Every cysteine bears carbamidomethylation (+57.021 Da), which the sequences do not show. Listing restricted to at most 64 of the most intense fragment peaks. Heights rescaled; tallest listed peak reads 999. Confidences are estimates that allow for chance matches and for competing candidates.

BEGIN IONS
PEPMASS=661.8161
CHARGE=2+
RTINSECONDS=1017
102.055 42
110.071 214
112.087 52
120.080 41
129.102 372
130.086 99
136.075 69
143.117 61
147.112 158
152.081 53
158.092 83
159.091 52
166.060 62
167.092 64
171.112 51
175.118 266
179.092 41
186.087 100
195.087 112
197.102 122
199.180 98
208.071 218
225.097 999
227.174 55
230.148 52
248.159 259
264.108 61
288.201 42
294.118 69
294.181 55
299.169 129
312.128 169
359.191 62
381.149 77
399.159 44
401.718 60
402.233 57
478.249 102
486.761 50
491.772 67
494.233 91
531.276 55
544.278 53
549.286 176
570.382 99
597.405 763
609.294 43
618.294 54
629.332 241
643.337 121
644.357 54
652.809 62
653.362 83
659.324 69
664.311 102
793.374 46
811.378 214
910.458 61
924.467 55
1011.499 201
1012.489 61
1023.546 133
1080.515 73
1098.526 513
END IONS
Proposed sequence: SHSSIFDATETK
Match confidence: very strong, 99%
Formula: C56H87N15O22
Theoretical neutral mass: 1321.6150 Da
Matched intensity: 55%
Backbone bonds with an ion: 10 of 11
Peptide ends: one end was not made by the enzyme
Residues the ladder does not order: T9-E10
Assigned peaks: 102.055 [imm. E], 110.071 [imm. H], 120.080 [imm. F], 129.102 [y1-H2O], 130.086 [y1-NH3], 147.112 [y1], 197.102 [a2], 225.097 [b2], 230.148 [y2-H2O], 248.159 [y2], 294.118 [b3-H2O], 312.128 [b3], 359.191 [y3-H2O], 381.149 [b4-H2O], 399.159 [b4], 478.249 [y4], 494.233 [b5-H2O], 531.276 [y5-H2O], 549.286 [y5], 609.294 [y11-H2O^2+], 618.294 [y11^2+], 652.809 [p-H2O^2+], 664.311 [y6], 793.374 [y7-H2O], 811.378 [y7], 924.467 [y8], 1011.499 [y9], 1080.515 [y10-H2O], 1098.526 [y10]

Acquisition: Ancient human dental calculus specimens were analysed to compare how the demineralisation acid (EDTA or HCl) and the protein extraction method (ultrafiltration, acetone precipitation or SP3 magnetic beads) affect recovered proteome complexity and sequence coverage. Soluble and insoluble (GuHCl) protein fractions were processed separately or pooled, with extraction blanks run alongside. Sample details: organism: Homo sapiens; material: ancient dental calculus; protein fraction: insoluble (GuHCl). The digestion used trypsin.